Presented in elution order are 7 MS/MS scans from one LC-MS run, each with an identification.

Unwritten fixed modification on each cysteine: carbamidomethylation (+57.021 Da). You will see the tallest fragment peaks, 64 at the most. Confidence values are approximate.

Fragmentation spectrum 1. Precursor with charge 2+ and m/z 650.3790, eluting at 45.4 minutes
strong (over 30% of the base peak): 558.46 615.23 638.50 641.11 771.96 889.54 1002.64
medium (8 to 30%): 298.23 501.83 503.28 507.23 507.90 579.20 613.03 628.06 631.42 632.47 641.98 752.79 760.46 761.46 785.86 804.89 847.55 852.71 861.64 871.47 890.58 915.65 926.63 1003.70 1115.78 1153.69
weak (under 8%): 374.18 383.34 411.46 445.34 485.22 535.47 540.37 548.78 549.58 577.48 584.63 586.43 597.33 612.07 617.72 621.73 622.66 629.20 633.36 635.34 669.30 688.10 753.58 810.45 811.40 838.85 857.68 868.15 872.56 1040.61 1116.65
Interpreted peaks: 374.18 = y3 | 503.28 = y4 | 631.42 = y5 | 760.46 = y6 | 889.54 = y7 | 445.34 = y7(2+) | 1002.64 = y8 | 501.83 = y8(2+) | 1115.78 = y9 | 558.46 = y9(2+) | 615.23 = y10(2+) | 298.23 = b3 | 411.46 = b4 | 540.37 = b5 | 669.30 = b6 | 926.63 = b8 | 1040.61 = b9 | 1153.69 = b10 | 485.22 = y4-H2O | 871.47 = y7-H2O | 383.34 = a4 | 641.11 = parent-H2O(2+) | 761.46 = y6 13C | 890.58 = y7 13C | 1003.70 = y8 13C | 1116.65 = y9 13C
Call: AILLEEKENLK, probability 99%
Formula: C58H102N14O19; Share of listed intensity explained: 55%

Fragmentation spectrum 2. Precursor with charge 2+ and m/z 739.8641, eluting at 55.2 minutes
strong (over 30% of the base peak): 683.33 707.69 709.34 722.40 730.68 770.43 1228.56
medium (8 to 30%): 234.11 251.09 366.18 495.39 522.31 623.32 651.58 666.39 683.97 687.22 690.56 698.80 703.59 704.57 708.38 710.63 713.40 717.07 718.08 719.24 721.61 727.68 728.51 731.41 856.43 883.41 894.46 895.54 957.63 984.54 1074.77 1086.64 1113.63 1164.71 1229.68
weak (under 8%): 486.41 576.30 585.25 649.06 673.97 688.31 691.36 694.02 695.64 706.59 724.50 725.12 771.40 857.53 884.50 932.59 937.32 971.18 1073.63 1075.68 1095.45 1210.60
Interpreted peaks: 522.31 = y4 | 623.32 = y5 | 770.43 = y6 | 883.41 = y7 | 984.54 = y8 | 1113.63 = y9 | 1228.56 = y10 | 683.33 = y11(2+) | 251.09 = b2 | 366.18 = b3 | 709.34 = b6 | 856.43 = b7 | 1086.64 = b9 | 1095.45 = y9-H2O | 1210.60 = y10-H2O | 234.11 = b2-NH3 | 730.68 = parent-H2O(2+) | 771.40 = y6 13C | 857.53 = b7 13C | 884.50 = y7 13C | 1229.68 = y10 13C
Call: LHDETLFTEM[Oxidation]VK, probability 99%
Formula: C65H103N15O22S; Share of listed intensity explained: 44%; Species: Staphylococcus aureus

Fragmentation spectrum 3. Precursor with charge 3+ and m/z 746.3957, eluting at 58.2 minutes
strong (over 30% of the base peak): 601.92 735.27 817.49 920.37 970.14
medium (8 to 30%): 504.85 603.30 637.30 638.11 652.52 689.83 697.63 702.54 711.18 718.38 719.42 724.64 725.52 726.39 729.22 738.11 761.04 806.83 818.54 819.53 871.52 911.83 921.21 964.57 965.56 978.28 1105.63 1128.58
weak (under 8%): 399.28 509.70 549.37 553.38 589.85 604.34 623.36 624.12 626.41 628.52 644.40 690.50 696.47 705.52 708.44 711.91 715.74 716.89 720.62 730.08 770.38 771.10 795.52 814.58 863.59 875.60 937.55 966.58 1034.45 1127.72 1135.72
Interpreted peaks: 603.30 = y5 | 718.38 = y6 | 817.49 = y7 | 964.57 = y8 | 1127.72 = y9 | 806.83 = y14(2+) | 920.37 = y16(2+) | 399.28 = b4 | 626.41 = b6 | 637.30 = b12(2+) | 711.18 = b13(2+) | 708.44 = b7-NH3 | 604.34 = y5 13C
Call: GNKVNIVKGEAYFVDNNSLR, probability 90%
Formula: C98H157N29O31; Share of listed intensity explained: 22%

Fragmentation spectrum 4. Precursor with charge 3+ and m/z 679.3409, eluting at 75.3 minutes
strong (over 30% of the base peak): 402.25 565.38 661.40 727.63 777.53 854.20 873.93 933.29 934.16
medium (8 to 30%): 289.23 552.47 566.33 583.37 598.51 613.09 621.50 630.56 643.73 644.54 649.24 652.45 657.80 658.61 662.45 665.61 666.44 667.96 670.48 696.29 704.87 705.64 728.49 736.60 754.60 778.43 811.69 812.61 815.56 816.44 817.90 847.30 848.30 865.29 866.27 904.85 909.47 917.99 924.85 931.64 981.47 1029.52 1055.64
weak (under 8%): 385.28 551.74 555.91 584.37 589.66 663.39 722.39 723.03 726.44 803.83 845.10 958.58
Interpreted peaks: 289.23 = y2 | 402.25 = y3 | 565.38 = y4 | 777.53 = y6 | 981.47 = y8 | 555.91 = y9(2+) | 727.63 = y12(2+) | 854.20 = y15(2+) | 917.99 = y16(2+) | 583.37 = b6 | 1055.64 = b10 | 630.56 = b12(2+) | 736.60 = b14(2+) | 817.90 = b15(2+) | 931.64 = b17(2+) | 385.28 = y3-NH3 | 661.40 = y5-NH3 | 845.10 = y15-H2O(2+) | 621.50 = b12-H2O(2+) | 584.37 = b6 13C | 778.43 = y6 13C
Call: SNKPGVLDDEGM[Oxidation]VLYLNR, probability 85% / SNKPGVIDDEGM[Oxidation]VLYLNR, probability 15%
Formula: C87H142N24O30S; Share of listed intensity explained: 40%; Species: Staphylococcus aureus

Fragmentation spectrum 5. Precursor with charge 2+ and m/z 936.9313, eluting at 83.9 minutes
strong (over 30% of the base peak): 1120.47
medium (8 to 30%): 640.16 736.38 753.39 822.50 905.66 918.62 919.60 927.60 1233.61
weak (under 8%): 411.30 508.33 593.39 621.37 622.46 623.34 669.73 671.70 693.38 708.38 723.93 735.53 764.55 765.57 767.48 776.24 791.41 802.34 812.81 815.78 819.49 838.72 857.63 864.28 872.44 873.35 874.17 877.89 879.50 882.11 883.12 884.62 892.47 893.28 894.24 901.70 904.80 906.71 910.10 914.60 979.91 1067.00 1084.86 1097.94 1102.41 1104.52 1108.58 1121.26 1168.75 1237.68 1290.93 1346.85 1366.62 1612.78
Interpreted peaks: 1120.47 = y9 | 1233.61 = y10 | 822.50 = y14(2+) | 879.50 = y15(2+) | 640.16 = b6 | 753.39 = b7 | 1108.58 = b10 | 1237.68 = b11 | 1366.62 = b12 | 1612.78 = b14 | 1102.41 = y9-H2O | 623.34 = b6-NH3 | 736.38 = b7-NH3 | 927.60 = parent-H2O(2+)
Call: DNPAELLPEEEEVM[Oxidation]NK, probability 99%
Formula: C78H125N19O32S; Share of listed intensity explained: 54%; Species: Staphylococcus aureus

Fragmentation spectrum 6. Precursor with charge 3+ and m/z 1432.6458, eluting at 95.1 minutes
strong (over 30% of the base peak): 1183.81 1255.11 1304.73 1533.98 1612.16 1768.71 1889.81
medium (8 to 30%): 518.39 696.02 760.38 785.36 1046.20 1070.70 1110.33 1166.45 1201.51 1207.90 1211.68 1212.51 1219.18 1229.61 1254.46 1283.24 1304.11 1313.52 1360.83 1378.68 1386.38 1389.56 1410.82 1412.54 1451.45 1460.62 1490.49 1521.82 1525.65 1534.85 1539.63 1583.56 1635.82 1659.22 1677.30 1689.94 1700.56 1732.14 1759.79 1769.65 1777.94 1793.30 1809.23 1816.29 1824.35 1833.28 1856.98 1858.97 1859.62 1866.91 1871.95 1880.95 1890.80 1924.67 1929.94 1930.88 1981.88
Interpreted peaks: 1183.81 = y20(2+) | 1219.18 = y21(2+) | 1304.11 = y23(2+) | 1490.49 = y26(2+) | 1533.98 = y27(2+) | 1583.56 = y28(2+) | 1612.16 = y29(2+) | 1768.71 = y32(2+) | 1833.28 = y33(2+) | 1889.81 = y34(2+) | 1981.88 = y36(2+) | 518.39 = b5 | 760.38 = b7 | 1229.61 = b12 | 1207.90 = b23(2+) | 1809.23 = b33(2+) | 1924.67 = b35(2+) | 1759.79 = y32-H2O(2+) | 1824.35 = y33-H2O(2+) | 1880.95 = y34-H2O(2+) | 1211.68 = b12-H2O | 1254.46 = y22(2+) or y34-H2O(3+) | 1859.62 = b18 or b34(2+) | 1212.51 = b12-H2O 13C
Call: M[Oxidation]ADAILEGQQGVSDEEVAAEQNIDLDEKEKSEETEATEE, probability 90%
Formula: C174H279N45O79S; Share of listed intensity explained: 55%; Species: Staphylococcus aureus

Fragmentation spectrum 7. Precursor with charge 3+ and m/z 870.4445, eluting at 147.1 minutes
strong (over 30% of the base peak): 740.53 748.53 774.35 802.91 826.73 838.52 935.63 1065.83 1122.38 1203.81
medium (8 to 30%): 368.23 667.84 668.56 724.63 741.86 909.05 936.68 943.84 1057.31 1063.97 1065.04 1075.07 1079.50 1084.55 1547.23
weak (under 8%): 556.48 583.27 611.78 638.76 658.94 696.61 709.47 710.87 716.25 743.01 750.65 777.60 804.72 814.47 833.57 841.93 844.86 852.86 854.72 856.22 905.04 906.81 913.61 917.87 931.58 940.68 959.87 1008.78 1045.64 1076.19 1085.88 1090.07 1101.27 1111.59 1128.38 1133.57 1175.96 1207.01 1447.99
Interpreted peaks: 368.23 = y3 | 838.52 = y7 | 935.63 = y8 | 1063.97 = y9 | 638.76 = y11(2+) | 667.84 = b11(2+) | 1447.99 = b12 | 724.63 = b12(2+) | 1547.23 = b13 | 774.35 = b13(2+) | 1065.04 = b18(2+) | 1045.64 = y9-H2O | 658.94 = b11-H2O(2+) | 709.47 = a6 | 936.68 = y8 13C
Call: M[Oxidation]SQVFQEINQIIVKPLDEIYAD, probability 90%
Formula: C117H185N27O38S; Share of listed intensity explained: 27%; Species: Staphylococcus aureus

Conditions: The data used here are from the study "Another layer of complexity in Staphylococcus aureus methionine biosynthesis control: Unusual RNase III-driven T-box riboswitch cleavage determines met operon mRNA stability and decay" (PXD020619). Biological source: Staphylococcus aureus subsp. aureus str. Newman. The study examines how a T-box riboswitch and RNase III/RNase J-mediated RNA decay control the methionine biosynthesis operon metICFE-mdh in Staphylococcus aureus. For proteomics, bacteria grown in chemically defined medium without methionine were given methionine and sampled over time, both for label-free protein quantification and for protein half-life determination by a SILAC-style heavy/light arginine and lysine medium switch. Sample conditions: strain: Newman; material: cells; medium: chemically defined medium without methionine; treatment: methionine addition after methionine deprivation; dose: 10 mM methionine; time: 60 min after methionine addition; method: Orbitrap Elite, label-free. Cleavage enzyme: trypsin. Peptide fragmentation: CID. Fragments were measured at unit resolution, so match them within 0.5 m/z.